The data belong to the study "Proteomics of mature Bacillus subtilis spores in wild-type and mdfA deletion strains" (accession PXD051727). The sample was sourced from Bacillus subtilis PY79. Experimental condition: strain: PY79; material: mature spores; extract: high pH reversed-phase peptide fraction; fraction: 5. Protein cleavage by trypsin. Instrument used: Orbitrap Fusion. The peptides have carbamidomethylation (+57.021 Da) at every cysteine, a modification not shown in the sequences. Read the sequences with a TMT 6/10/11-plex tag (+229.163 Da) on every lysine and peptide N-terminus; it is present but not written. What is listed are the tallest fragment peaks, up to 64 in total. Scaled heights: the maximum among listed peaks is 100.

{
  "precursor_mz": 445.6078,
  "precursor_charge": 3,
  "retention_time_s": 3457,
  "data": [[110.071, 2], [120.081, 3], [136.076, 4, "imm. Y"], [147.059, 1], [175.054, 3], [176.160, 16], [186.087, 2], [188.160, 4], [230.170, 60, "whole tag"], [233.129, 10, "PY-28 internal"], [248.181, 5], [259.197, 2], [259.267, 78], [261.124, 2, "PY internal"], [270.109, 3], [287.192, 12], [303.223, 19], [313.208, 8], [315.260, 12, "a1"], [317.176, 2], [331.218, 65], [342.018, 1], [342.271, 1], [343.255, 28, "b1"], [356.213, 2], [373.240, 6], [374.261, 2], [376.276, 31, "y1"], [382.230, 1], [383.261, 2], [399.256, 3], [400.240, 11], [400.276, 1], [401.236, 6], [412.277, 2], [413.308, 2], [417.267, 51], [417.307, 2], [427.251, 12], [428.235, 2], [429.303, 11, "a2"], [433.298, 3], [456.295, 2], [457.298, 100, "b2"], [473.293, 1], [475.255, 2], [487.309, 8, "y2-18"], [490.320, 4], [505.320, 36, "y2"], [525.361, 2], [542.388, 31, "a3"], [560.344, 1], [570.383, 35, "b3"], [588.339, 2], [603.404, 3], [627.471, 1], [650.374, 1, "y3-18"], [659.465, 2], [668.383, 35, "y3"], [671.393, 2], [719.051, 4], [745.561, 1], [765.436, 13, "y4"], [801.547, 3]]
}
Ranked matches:
#1 INIPYEK	99%
Matched intensity: 53%; Species: Bacillus subtilis